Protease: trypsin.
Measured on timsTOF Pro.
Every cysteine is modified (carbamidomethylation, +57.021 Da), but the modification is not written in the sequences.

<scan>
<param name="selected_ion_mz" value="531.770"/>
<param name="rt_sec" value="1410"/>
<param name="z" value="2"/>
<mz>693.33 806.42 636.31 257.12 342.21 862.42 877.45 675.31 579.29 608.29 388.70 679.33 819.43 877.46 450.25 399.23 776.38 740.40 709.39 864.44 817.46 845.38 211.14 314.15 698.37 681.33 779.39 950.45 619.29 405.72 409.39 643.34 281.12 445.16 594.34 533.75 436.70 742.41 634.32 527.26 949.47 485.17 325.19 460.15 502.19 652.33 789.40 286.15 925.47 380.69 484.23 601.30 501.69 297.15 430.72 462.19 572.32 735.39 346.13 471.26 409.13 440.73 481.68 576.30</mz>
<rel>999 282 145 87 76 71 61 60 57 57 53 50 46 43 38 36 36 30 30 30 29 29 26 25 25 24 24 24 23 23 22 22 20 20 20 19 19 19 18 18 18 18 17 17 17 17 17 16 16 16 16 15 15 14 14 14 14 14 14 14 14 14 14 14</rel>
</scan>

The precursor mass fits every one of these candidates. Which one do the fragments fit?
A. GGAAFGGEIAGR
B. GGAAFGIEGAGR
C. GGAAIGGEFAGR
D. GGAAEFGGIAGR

GGAAIGGEFAGR (C).

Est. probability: 0.99
Annotation: [(450.25, "y_4"), (579.29, "y_5"), (636.31, "y_6"), (693.33, "y_7"), (806.42, "y_8"), (877.45, "y_9"), (257.12, "b_4"), (286.15, "y_3-NH3"), (619.29, "y_6-NH3")]